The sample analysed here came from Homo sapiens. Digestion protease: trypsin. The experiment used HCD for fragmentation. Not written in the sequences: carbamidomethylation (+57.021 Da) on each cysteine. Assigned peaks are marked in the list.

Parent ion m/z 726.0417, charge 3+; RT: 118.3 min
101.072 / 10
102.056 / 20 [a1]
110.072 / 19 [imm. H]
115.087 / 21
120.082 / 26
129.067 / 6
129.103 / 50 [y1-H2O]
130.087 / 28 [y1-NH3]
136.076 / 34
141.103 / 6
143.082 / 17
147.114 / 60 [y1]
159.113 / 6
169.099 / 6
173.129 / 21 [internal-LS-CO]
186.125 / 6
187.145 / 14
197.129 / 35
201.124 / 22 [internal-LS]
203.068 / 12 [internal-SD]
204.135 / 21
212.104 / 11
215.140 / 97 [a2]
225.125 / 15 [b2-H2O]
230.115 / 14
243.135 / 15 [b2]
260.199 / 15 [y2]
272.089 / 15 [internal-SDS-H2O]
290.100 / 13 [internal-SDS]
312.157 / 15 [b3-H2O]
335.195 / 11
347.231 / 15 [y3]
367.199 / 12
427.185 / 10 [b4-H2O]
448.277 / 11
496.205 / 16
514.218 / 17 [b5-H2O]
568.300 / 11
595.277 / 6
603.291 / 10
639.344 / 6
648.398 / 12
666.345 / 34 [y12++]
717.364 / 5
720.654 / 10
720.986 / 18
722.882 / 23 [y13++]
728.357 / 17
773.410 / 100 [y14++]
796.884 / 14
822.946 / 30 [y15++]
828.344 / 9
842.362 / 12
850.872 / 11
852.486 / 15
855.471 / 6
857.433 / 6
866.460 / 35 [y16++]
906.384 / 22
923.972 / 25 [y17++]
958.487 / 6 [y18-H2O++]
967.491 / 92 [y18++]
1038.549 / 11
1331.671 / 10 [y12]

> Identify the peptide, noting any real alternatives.
ELSDSVTLSSSDRMHALSLK
Confidence in the match: 99%

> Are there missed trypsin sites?
Total missed: 1 (after R13).

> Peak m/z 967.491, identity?
m/z 967.491 represents y18++, namely the last 18 residues (SDSVTLSSSDRMHALSLK), charge 2+.